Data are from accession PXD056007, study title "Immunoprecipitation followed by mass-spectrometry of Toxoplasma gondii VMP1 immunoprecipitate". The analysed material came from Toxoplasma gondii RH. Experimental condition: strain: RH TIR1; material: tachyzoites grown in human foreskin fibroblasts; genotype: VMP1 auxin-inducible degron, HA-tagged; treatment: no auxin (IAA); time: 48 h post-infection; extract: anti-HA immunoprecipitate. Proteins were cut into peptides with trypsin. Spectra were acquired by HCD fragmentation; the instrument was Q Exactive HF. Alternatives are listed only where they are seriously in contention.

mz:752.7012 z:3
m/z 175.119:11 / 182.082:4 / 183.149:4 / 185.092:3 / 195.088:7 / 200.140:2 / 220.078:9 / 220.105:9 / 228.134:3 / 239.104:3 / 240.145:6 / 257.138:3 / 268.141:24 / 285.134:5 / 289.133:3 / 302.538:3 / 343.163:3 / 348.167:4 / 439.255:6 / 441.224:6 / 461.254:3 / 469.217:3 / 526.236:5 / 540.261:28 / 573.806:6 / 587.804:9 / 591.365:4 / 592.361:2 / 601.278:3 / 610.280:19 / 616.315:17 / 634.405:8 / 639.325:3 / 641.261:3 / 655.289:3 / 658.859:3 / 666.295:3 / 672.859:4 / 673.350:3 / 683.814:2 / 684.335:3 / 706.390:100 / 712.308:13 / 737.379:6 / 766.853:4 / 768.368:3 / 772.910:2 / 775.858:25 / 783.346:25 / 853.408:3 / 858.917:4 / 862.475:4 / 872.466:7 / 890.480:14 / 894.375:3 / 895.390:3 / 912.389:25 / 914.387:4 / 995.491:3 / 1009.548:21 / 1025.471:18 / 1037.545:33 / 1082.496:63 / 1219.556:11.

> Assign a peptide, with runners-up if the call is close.
#1 (pyro)-QRPLLDPSFHGLEAGDSFMR 99%

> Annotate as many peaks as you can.
* 175.119 = y1
* 185.092 = internal-PS
* 195.088 = internal-HG
* 240.145 = a2
* 257.138 = internal-FH-28
* 268.141 = b2
* 285.134 = internal-FH
* 289.133 = y2-17
* 348.167 = b3-17
* 439.255 = internal-PLLD
* 461.254 = b4-17
* 469.217 = internal-PSFH
* 540.261 = y4
* 587.804 = b10^2
* 591.365 = b5
* 601.278 = y11-18^2
* 610.280 = y11^2
* 616.315 = b11^2
* 639.325 = internal-PSFHGL
* 655.289 = y5
* 672.859 = b12^2
* 683.814 = y12^2
* 706.390 = b6
* 712.308 = y6
* 737.379 = b13^2
* 766.853 = y14-18^2
* 775.858 = y14^2
* 783.346 = y7
* 858.917 = b16^2
* 862.475 = a8
* 872.466 = b8-18
* 890.480 = b8
* 894.375 = y8-18
* 912.389 = y8
* 1009.548 = a9
* 1025.471 = y9
* 1037.545 = b9
* 1082.496 = y10
* 1219.556 = y11

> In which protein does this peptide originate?
Polymorphic pseudokinase ROP5 (ROP5, F2YGR7), residues 163 to 182 (other genes whose proteins hold it: 5).

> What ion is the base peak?
Ion b6 is the peak at m/z 706.390: the first 6 residues (QRPLLD), charge 1+.

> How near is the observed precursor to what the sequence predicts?
Referenced to the computed m/z of 752.7004, the error is +1.1 ppm.

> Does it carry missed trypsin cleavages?
No missed cleavages.